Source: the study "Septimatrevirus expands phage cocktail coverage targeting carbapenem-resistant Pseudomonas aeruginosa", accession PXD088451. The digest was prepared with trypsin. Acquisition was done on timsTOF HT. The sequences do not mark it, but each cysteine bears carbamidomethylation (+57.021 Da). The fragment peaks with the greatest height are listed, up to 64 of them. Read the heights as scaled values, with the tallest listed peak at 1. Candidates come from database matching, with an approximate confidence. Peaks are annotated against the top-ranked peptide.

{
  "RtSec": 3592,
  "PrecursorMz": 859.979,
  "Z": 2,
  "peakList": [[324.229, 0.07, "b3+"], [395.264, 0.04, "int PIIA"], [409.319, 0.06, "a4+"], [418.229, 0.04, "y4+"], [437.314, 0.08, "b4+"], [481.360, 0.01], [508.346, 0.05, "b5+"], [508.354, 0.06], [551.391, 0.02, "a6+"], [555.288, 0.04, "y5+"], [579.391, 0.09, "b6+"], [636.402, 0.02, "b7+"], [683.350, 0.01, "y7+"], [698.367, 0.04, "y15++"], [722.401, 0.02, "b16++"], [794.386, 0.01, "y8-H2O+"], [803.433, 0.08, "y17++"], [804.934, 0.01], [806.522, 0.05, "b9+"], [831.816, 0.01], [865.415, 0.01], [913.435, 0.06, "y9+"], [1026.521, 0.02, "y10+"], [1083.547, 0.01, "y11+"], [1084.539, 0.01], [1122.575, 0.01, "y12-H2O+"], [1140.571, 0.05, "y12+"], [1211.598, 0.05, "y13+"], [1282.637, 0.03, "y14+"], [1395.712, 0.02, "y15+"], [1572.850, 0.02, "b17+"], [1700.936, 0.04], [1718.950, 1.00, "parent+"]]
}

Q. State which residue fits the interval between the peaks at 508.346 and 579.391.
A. gap=71.045; residue=alanine (A); residue mass=71.037

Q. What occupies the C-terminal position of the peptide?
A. The residue is lysine (K).

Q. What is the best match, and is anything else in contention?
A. LPIIAAGGITEGAHAAEK, probability 0.99

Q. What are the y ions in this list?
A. y4, y5, y7, y9, y10, y11, y12, y13, y14, y15 and y17.